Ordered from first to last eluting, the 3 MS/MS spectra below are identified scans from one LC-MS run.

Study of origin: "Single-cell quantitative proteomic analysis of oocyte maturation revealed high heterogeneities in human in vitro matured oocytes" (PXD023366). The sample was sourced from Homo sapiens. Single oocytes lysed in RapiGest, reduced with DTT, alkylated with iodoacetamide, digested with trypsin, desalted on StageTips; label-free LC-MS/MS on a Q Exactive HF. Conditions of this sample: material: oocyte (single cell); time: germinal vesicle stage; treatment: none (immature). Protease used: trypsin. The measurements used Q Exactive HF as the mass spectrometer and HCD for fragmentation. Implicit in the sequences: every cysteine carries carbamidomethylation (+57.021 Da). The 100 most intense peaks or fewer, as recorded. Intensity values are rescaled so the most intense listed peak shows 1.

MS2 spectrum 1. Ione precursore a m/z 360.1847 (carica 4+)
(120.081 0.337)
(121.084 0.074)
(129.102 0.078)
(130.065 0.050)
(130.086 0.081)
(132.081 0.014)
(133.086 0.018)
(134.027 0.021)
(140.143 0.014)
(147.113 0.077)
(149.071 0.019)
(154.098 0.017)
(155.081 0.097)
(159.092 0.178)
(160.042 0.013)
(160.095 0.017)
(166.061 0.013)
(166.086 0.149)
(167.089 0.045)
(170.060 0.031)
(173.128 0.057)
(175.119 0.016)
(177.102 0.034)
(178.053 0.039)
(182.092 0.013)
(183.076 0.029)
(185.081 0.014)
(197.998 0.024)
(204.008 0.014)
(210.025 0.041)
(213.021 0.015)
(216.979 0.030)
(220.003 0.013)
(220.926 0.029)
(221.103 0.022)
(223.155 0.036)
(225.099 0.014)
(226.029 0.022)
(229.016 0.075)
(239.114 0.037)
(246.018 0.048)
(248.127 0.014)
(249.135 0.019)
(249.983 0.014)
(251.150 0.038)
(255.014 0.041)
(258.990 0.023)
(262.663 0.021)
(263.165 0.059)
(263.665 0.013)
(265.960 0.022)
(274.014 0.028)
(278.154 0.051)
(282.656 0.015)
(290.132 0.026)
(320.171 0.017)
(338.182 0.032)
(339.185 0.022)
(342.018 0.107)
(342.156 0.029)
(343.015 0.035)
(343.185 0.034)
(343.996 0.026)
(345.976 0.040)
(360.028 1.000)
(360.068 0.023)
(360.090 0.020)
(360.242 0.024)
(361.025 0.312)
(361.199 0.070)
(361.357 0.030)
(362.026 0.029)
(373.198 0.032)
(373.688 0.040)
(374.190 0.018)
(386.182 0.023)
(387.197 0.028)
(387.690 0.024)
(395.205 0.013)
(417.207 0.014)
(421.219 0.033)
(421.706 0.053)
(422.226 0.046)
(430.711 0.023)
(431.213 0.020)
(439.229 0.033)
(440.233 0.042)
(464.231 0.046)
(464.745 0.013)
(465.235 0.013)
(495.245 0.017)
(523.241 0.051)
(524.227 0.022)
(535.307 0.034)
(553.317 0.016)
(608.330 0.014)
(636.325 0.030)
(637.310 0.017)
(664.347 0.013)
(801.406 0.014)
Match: (pyro)-QAGFHIHSLWMK
Assignment confidence: 0.99
Close rivals: nothing close
Residues the ladder does not order: Q1-A2, G3-H5, S8-L9
Peak identities:
ion	m/z
immonium F	120.081
immonium F isotope	121.084
y1-H2O	129.102
y1-NH3	130.086
y1	147.113
a2	155.081
immonium W	159.092
immonium W isotope	160.095
b2	183.076
y2	278.154
internal IHS-H2O	320.171
internal IHS	338.182
internal GFH	342.156
b7²⁺	387.690
internal LWM	431.213
y3	464.231
y3 isotope	465.235
b5	524.227
b6	637.310
y5	664.347
y6	801.406

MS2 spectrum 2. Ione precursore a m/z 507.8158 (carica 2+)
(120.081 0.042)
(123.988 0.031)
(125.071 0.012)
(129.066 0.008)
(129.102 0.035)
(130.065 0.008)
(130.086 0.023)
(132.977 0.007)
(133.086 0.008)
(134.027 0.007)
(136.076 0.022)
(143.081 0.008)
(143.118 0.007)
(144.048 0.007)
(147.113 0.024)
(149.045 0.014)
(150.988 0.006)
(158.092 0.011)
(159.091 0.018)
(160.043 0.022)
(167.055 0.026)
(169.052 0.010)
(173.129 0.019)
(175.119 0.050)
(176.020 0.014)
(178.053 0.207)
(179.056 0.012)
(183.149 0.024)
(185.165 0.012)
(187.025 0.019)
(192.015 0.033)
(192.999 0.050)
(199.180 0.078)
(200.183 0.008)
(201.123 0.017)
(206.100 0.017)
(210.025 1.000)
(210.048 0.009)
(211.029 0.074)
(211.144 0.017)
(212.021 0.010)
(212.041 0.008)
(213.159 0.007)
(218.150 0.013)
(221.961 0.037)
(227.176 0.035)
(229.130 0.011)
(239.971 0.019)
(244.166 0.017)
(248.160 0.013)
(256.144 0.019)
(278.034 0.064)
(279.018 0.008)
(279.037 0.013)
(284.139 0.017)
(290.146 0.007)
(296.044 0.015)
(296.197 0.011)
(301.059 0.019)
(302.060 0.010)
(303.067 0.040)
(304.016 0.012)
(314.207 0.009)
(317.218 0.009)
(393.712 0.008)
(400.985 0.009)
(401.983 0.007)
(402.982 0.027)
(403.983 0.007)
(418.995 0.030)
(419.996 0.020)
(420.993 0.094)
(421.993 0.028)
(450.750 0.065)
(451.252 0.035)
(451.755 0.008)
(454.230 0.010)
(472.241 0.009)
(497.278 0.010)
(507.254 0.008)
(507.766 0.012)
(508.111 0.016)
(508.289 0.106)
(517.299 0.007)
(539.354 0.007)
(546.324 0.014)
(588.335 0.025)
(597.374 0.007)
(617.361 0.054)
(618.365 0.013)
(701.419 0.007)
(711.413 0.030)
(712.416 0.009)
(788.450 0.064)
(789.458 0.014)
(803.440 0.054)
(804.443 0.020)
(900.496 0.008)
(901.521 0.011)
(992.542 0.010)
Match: ILSIAAEVAK
Assignment confidence: 0.90
Close rivals: nothing close
Residues the ladder does not order: A6-E7
Peak identities:
ion	m/z
y1-H2O	129.102
y1-NH3	130.086
y1	147.113
a2	199.180
a2 isotope	200.183
y2-NH3	201.123
y2	218.150
b2	227.176
b3-H2O	296.197
b3	314.207
y3	317.218
y5	517.299
y6	588.335
y7	701.419
y8	788.450
y8 isotope	789.458
Likely also present: LPWAGQLTK, 2+, precursor 507.29. Ions: b2 211.144, y2 248.160, y5 546.324, y6 617.361, y7 803.440, y8 900.496

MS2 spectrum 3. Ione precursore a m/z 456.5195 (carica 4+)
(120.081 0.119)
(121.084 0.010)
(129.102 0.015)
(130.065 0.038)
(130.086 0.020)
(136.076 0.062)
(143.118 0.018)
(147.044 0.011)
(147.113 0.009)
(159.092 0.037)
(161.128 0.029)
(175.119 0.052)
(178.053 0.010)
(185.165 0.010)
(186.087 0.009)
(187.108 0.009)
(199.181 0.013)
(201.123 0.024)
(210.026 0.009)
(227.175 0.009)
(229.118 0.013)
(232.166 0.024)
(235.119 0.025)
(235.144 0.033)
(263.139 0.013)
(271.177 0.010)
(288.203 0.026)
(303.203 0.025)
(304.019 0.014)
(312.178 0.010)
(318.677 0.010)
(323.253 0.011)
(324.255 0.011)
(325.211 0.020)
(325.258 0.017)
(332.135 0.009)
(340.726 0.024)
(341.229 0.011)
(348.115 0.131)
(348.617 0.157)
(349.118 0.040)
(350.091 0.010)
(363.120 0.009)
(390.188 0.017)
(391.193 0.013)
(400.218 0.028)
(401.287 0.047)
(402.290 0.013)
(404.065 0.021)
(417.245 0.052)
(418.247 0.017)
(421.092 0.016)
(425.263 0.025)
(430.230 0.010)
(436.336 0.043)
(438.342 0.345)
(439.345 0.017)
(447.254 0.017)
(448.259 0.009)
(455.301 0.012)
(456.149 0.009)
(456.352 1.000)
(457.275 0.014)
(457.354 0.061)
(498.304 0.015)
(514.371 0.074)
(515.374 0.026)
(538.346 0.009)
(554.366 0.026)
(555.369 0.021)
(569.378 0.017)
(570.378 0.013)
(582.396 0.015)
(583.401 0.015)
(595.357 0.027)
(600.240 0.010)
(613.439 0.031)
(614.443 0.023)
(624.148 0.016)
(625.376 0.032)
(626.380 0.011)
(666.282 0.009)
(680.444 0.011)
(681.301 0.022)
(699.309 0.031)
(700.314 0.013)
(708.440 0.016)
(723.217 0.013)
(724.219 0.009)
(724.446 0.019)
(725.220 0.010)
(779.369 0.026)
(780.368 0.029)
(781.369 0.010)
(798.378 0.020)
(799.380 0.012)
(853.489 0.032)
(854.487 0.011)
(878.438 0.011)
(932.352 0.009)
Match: LLRDPIYVEVSILHR
Assignment confidence: 0.90
Close rivals: nothing close
Residues the ladder does not order: R3-D4, Y7-V8
Peak identities:
ion	m/z
immonium Y	136.076
y1	175.119
a2	199.181
b2	227.175
y2	312.178
y3	425.263
b4	498.304
y4	538.346
b5	595.357
y5	625.376
y5 isotope	626.380
a6	680.444
b6	708.440
y6	724.446
y7	853.489
y7 isotope	854.487